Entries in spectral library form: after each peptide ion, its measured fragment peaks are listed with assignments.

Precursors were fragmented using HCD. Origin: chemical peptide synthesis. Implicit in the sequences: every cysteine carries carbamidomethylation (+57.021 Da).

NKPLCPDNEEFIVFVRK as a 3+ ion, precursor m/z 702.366
m_z:120.081 | ab:221 | label:imm F
m_z:129.102 | ab:530 | label:y(1)-H2O
m_z:143.117 | ab:60
m_z:147.113 | ab:67 | label:y(1)
m_z:183.149 | ab:92 | label:PL-CO internal
m_z:184.107 | ab:108
m_z:198.123 | ab:100
m_z:209.092 | ab:336
m_z:211.143 | ab:125 | label:PL internal
m_z:225.135 | ab:86 | label:b(2)-H2O
m_z:226.118 | ab:358 | label:b(2)-NH3
m_z:243.145 | ab:190 | label:b(2)
m_z:303.213 | ab:49 | label:y(2)
m_z:324.714 | ab:54 | label:y(5)^2+
m_z:343.180 | ab:56
m_z:371.175 | ab:320 | label:PLC internal
m_z:372.225 | ab:93
m_z:381.256 | ab:53 | label:y(6)^2+
m_z:402.281 | ab:80 | label:y(3)
m_z:454.790 | ab:72 | label:y(7)^2+
m_z:472.252 | ab:103
m_z:520.323 | ab:55
m_z:534.746 | ab:44 | label:b(9)^2+
m_z:541.321 | ab:48
m_z:549.350 | ab:382 | label:y(4)
m_z:583.253 | ab:50 | label:PLCPD internal
m_z:599.262 | ab:84 | label:b(10)^2+
m_z:613.311 | ab:117 | label:b(5)
m_z:616.845 | ab:97
m_z:621.653 | ab:107 | label:y(15)^3+
m_z:648.421 | ab:550 | label:y(5)
m_z:649.435 | ab:89
m_z:664.687 | ab:43
m_z:672.792 | ab:61 | label:b(11)^2+
m_z:673.303 | ab:45
m_z:684.363 | ab:59
m_z:687.857 | ab:155
m_z:692.857 | ab:64
m_z:693.353 | ab:86
m_z:696.684 | ab:66 | label:prec-NH3^3+
m_z:719.371 | ab:77
m_z:746.891 | ab:228 | label:y(12)^2+
m_z:761.504 | ab:272 | label:y(6)
m_z:817.906 | ab:45 | label:y(13)-H2O^2+
m_z:818.424 | ab:170
m_z:819.444 | ab:63
m_z:825.392 | ab:44 | label:b(7)
m_z:826.347 | ab:45
m_z:826.908 | ab:365 | label:y(13)^2+
m_z:883.459 | ab:65 | label:y(14)^2+
m_z:908.574 | ab:256 | label:y(7)
m_z:922.971 | ab:44 | label:y(15)-H2O^2+
m_z:923.471 | ab:98 | label:y(15)-NH3^2+
m_z:931.977 | ab:999 | label:y(15)^2+
m_z:932.954 | ab:90
m_z:955.379 | ab:58
m_z:974.523 | ab:43
m_z:1037.610 | ab:113 | label:y(8)
m_z:1068.474 | ab:48 | label:b(9)
m_z:1166.650 | ab:49 | label:y(9)
m_z:1197.523 | ab:128 | label:b(10)
m_z:1280.696 | ab:43 | label:y(10)
m_z:1344.581 | ab:80 | label:b(11)
m_z:1492.781 | ab:228 | label:y(12)
Posterior probability: 99%

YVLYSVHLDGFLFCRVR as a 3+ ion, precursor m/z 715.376
m_z:120.081 | ab:140 | label:imm F
m_z:129.102 | ab:162
m_z:136.076 | ab:257 | label:imm Y
m_z:147.112 | ab:76
m_z:173.128 | ab:55
m_z:175.119 | ab:92 | label:y(1)
m_z:183.149 | ab:55
m_z:201.122 | ab:55
m_z:211.144 | ab:85
m_z:235.144 | ab:539 | label:a(2)
m_z:242.151 | ab:45
m_z:243.136 | ab:39
m_z:249.159 | ab:51
m_z:263.139 | ab:385 | label:b(2)
m_z:376.223 | ab:123 | label:b(3)
m_z:390.183 | ab:39
m_z:459.188 | ab:38
m_z:463.265 | ab:56
m_z:527.782 | ab:159 | label:y(8)^2+
m_z:535.949 | ab:59
m_z:550.299 | ab:49
m_z:560.283 | ab:55
m_z:587.308 | ab:50
m_z:590.304 | ab:111 | label:y(14)^3+
m_z:610.829 | ab:40
m_z:628.000 | ab:239 | label:y(15)^3+
m_z:628.332 | ab:320 | label:y(15)^3+ isotope
m_z:641.840 | ab:94 | label:y(10)^2+
m_z:661.021 | ab:65 | label:y(16)^3+
m_z:665.349 | ab:38
m_z:679.378 | ab:60
m_z:682.366 | ab:43
m_z:693.381 | ab:44
m_z:697.380 | ab:87
m_z:701.852 | ab:63 | label:y(11)-NH3^2+
m_z:703.363 | ab:38
m_z:705.885 | ab:96
m_z:706.400 | ab:139
m_z:706.891 | ab:153
m_z:709.384 | ab:47
m_z:709.700 | ab:39 | label:prec-NH3^3+
m_z:710.367 | ab:277 | label:y(11)^2+
m_z:711.383 | ab:50
m_z:759.410 | ab:76
m_z:759.907 | ab:141 | label:y(12)^2+
m_z:803.419 | ab:442 | label:y(13)^2+
m_z:821.480 | ab:39
m_z:828.429 | ab:63
m_z:860.443 | ab:40
m_z:876.442 | ab:43 | label:y(14)-NH3^2+
m_z:884.949 | ab:694 | label:y(14)^2+
m_z:903.495 | ab:56
m_z:904.466 | ab:38
m_z:917.539 | ab:53
m_z:918.538 | ab:57
m_z:932.471 | ab:46
m_z:932.975 | ab:73 | label:y(15)-NH3^2+
m_z:940.996 | ab:41
m_z:941.495 | ab:999 | label:y(15)^2+
m_z:944.511 | ab:49
m_z:991.019 | ab:68 | label:y(16)^2+
m_z:991.526 | ab:121 | label:y(16)^2+ isotope
m_z:1054.559 | ab:134 | label:y(8)
m_z:1173.608 | ab:41
Posterior probability: 99%

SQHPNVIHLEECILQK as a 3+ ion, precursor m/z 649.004
m_z:110.071 | ab:999 | label:imm H
m_z:129.102 | ab:265 | label:y(1)-H2O
m_z:130.086 | ab:118 | label:y(1)-NH3
m_z:147.113 | ab:237 | label:y(1)
m_z:175.119 | ab:92
m_z:181.061 | ab:83
m_z:199.071 | ab:75 | label:b(2)-NH3
m_z:212.103 | ab:137 | label:PN internal
m_z:216.098 | ab:218 | label:b(2)
m_z:235.119 | ab:97 | label:HP internal
m_z:240.133 | ab:74
m_z:251.150 | ab:77 | label:IH internal
m_z:257.160 | ab:191 | label:y(2)-H2O
m_z:258.144 | ab:236 | label:y(2)-NH3
m_z:275.171 | ab:206 | label:y(2)
m_z:311.171 | ab:294 | label:PNV internal
m_z:318.120 | ab:83
m_z:335.146 | ab:386 | label:b(3)-H2O
m_z:349.690 | ab:74
m_z:353.156 | ab:520 | label:b(3)
m_z:361.719 | ab:394
m_z:388.255 | ab:166 | label:y(3)
m_z:424.258 | ab:109 | label:PNVI internal
m_z:425.260 | ab:145
m_z:457.235 | ab:230 | label:b(8)^2+
m_z:538.345 | ab:78
m_z:561.315 | ab:176 | label:PNVIH internal
m_z:569.786 | ab:75 | label:b(10)-NH3^2+
m_z:571.637 | ab:74
m_z:577.307 | ab:389 | label:y(14)^3+
m_z:579.162 | ab:143
m_z:585.304 | ab:201 | label:y(9)^2+
m_z:606.286 | ab:80
m_z:615.293 | ab:146
m_z:625.379 | ab:169
m_z:631.331 | ab:85
m_z:642.826 | ab:151 | label:b(11)^2+
m_z:643.327 | ab:151 | label:prec-NH3^3+
m_z:661.372 | ab:82 | label:y(5)
m_z:663.322 | ab:251 | label:b(6)
m_z:674.391 | ab:80
m_z:677.327 | ab:150
m_z:708.836 | ab:121
m_z:722.432 | ab:428
m_z:722.835 | ab:415 | label:b(12)^2+
m_z:723.319 | ab:254
m_z:734.378 | ab:87
m_z:748.401 | ab:95 | label:y(12)^2+
m_z:765.383 | ab:76
m_z:776.405 | ab:268 | label:b(7)
m_z:779.376 | ab:121 | label:b(13)^2+
m_z:788.412 | ab:92 | label:y(13)-NH3^2+
m_z:790.419 | ab:138 | label:y(6)
m_z:796.926 | ab:923 | label:y(13)^2+
m_z:856.454 | ab:145 | label:y(14)-H2O^2+
m_z:856.952 | ab:167 | label:y(14)-NH3^2+
m_z:865.458 | ab:173 | label:y(14)^2+
m_z:908.290 | ab:315
m_z:919.457 | ab:312 | label:y(7)
m_z:1007.351 | ab:97
m_z:1032.540 | ab:294 | label:y(8)
m_z:1092.518 | ab:75
m_z:1169.595 | ab:232 | label:y(9)
m_z:1282.677 | ab:83 | label:y(10)
Posterior probability: 99%

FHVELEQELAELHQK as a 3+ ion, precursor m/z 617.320
m_z:101.071 | ab:40 | label:imm Q
m_z:102.055 | ab:79 | label:imm E
m_z:110.071 | ab:72 | label:imm H
m_z:120.081 | ab:49 | label:imm F
m_z:147.113 | ab:72 | label:y(1)
m_z:166.061 | ab:61
m_z:229.117 | ab:52 | label:VE internal
m_z:240.097 | ab:50 | label:EQ-H2O internal
m_z:241.081 | ab:46
m_z:243.133 | ab:42 | label:EL internal
m_z:257.137 | ab:97 | label:a(2)
m_z:258.108 | ab:127 | label:EQ internal
m_z:258.144 | ab:85 | label:y(2)-NH3
m_z:268.108 | ab:133
m_z:275.171 | ab:143 | label:y(2)
m_z:285.134 | ab:728 | label:b(2)
m_z:363.201 | ab:149 | label:y(6)^2+
m_z:378.189 | ab:118 | label:b(6)^2+
m_z:384.203 | ab:182 | label:b(3)
m_z:386.705 | ab:42
m_z:412.230 | ab:225 | label:y(3)
m_z:419.743 | ab:203 | label:y(7)^2+
m_z:442.219 | ab:135 | label:b(7)^2+
m_z:451.227 | ab:41 | label:AELH internal
m_z:475.257 | ab:50 | label:y(8)-H2O^2+
m_z:484.269 | ab:49
m_z:506.740 | ab:281 | label:b(8)^2+
m_z:513.246 | ab:135 | label:b(4)
m_z:525.314 | ab:215 | label:y(4)
m_z:539.287 | ab:78 | label:y(9)-H2O^2+
m_z:539.779 | ab:99 | label:y(9)-NH3^2+
m_z:548.292 | ab:57 | label:y(9)^2+
m_z:563.283 | ab:92 | label:b(9)^2+
m_z:568.297 | ab:335 | label:y(14)^3+
m_z:579.289 | ab:44
m_z:598.800 | ab:57 | label:b(10)^2+
m_z:599.309 | ab:79
m_z:600.300 | ab:46
m_z:605.642 | ab:64
m_z:608.315 | ab:57 | label:b(5)-H2O
m_z:611.318 | ab:124 | label:prec-H2O^3+
m_z:611.646 | ab:248 | label:prec-NH3^3+
m_z:626.328 | ab:262 | label:b(5)
m_z:654.356 | ab:376 | label:y(5)
m_z:669.357 | ab:81 | label:y(11)^2+
m_z:669.857 | ab:81 | label:y(11)^2+ isotope
m_z:708.367 | ab:57 | label:y(6)-NH3
m_z:724.872 | ab:46 | label:y(12)-H2O^2+
m_z:725.393 | ab:999 | label:y(6)
m_z:733.878 | ab:176 | label:y(12)^2+
m_z:755.373 | ab:397 | label:b(6)
m_z:772.401 | ab:65
m_z:774.403 | ab:58 | label:y(13)-H2O^2+
m_z:774.900 | ab:75 | label:y(13)-NH3^2+
m_z:783.412 | ab:643 | label:y(13)^2+
m_z:788.395 | ab:70 | label:b(13)^2+
m_z:838.479 | ab:383 | label:y(7)
m_z:852.426 | ab:59 | label:b(14)^2+
m_z:865.413 | ab:39 | label:b(7)-H2O
m_z:883.431 | ab:240 | label:b(7)
m_z:967.523 | ab:210 | label:y(8)
m_z:995.454 | ab:40 | label:b(8)-NH3
m_z:1012.473 | ab:484 | label:b(8)
m_z:1125.554 | ab:56 | label:b(9)
Posterior probability: 99%

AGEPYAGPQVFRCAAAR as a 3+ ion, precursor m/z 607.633
m_z:120.081 | ab:14 | label:imm F
m_z:129.066 | ab:82 | label:b(2)
m_z:129.102 | ab:46
m_z:130.050 | ab:12
m_z:136.076 | ab:56 | label:imm Y
m_z:147.113 | ab:11
m_z:171.113 | ab:22
m_z:175.120 | ab:23 | label:y(1)
m_z:187.071 | ab:52 | label:GE internal
m_z:209.091 | ab:15 | label:EP-H2O internal
m_z:226.119 | ab:12 | label:PQ internal
m_z:227.102 | ab:28 | label:EP internal
m_z:230.114 | ab:21 | label:a(3)
m_z:233.128 | ab:151 | label:PY-CO internal
m_z:258.109 | ab:65 | label:b(3)
m_z:258.144 | ab:13
m_z:261.123 | ab:87 | label:PY internal
m_z:284.123 | ab:14 | label:GEP internal
m_z:332.159 | ab:41 | label:PYA internal
m_z:344.159 | ab:13
m_z:371.229 | ab:11
m_z:372.154 | ab:14
m_z:389.185 | ab:13 | label:PYAG internal
m_z:426.221 | ab:13 | label:y(7)^2+
m_z:518.228 | ab:15 | label:b(5)
m_z:521.933 | ab:751 | label:y(14)^3+
m_z:541.301 | ab:32
m_z:575.835 | ab:17
m_z:588.309 | ab:157 | label:y(10)^2+
m_z:589.272 | ab:18
m_z:598.346 | ab:10
m_z:598.838 | ab:11
m_z:601.978 | ab:16
m_z:616.819 | ab:503 | label:y(11)^2+
m_z:628.332 | ab:11
m_z:629.338 | ab:14
m_z:643.828 | ab:12 | label:y(12)-NH3^2+
m_z:652.338 | ab:748 | label:y(12)^2+
m_z:687.396 | ab:50
m_z:718.910 | ab:13
m_z:729.380 | ab:28
m_z:730.376 | ab:29
m_z:733.869 | ab:433 | label:y(13)^2+
m_z:734.863 | ab:34
m_z:773.891 | ab:25 | label:y(14)-NH3^2+
m_z:774.382 | ab:17
m_z:782.396 | ab:999 | label:y(14)^2+
m_z:837.919 | ab:27 | label:y(15)-H2O^2+
m_z:842.460 | ab:18
m_z:843.472 | ab:22
m_z:846.924 | ab:19 | label:y(15)^2+
m_z:850.456 | ab:13
m_z:875.433 | ab:35 | label:y(16)^2+
m_z:956.551 | ab:10
m_z:965.486 | ab:16
m_z:1022.506 | ab:24
m_z:1043.585 | ab:28
Posterior probability: 99%